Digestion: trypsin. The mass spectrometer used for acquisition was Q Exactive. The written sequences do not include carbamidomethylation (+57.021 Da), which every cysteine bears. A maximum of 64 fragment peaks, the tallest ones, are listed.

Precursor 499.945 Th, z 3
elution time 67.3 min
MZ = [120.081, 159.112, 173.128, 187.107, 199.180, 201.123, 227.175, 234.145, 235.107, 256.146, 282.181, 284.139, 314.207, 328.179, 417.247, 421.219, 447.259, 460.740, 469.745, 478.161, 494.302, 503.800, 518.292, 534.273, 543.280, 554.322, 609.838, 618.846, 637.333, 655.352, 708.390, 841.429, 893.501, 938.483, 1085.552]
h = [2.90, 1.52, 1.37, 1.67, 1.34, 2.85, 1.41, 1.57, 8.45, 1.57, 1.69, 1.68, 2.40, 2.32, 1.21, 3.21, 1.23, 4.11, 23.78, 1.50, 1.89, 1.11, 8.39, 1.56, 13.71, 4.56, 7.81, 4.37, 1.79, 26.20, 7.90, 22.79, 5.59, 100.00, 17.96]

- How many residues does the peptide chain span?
  12 residues long.

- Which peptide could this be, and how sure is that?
  VSLLFPWHTLER
Confidence in the match: near certain, 99%
Not ruled out: none

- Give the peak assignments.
  120.081: F immonium
159.112: a2+
173.128: int(SL-CO)
187.107: b2+
199.180: int(LL-CO)
201.123: int(SL)
227.175: int(LL)
256.146: int(PW-CO)
282.181: b3-H2O+
284.139: int(PW)
314.207: int(SLL)
328.179: y5++
417.247: y3+
421.219: y6++
460.740: y7-H2O++
469.745: y7++
518.292: y4+
534.273: y8-H2O++
543.280: y8++
655.352: y5+
841.429: y6+
938.483: y7+
1085.552: y8+